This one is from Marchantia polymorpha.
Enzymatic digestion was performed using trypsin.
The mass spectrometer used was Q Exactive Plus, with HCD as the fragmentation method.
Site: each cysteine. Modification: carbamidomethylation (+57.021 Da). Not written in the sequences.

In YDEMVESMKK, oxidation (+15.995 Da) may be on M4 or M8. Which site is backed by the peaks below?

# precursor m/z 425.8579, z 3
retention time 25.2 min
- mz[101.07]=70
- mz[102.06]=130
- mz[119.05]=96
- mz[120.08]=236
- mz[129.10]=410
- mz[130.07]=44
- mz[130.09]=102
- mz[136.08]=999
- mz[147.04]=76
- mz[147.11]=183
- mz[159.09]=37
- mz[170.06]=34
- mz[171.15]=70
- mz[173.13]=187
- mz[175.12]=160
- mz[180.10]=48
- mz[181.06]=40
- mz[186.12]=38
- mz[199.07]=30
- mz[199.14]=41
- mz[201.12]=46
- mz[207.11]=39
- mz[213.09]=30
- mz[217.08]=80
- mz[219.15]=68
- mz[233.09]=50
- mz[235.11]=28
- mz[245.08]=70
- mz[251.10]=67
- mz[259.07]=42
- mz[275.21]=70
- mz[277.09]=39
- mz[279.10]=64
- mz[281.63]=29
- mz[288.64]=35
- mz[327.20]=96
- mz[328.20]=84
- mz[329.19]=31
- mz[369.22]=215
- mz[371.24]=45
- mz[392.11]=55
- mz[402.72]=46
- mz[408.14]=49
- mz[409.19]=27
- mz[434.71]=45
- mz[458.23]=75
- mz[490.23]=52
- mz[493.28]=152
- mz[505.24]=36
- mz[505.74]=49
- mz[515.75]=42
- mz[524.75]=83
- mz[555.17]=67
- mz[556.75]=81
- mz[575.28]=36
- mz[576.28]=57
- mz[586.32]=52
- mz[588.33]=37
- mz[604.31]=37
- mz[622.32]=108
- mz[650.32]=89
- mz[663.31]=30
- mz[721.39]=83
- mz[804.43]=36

Result: site M4, YDEM[Oxidation]VESMKK. With the modification on M4 there is a fit to y4 at 493.28, y5 at 622.32 and y6 at 721.39; with it on M8 there is not.

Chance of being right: 0.99
Explained peaks:
102.06 immonium E
129.10 y1-18
130.09 y1-17
136.08 immonium Y
147.11 y1
251.10 a2
275.21 y2
279.10 b2
392.11 internal-DEM[Oxidation]
402.72 y7-64^2
408.14 b3
434.71 y7^2
490.23 y8-18^2
493.28 y4
524.75 y9-64^2
555.17 b4
556.75 y9^2
604.31 y5-18
622.32 y5
721.39 y6
804.43 y7-64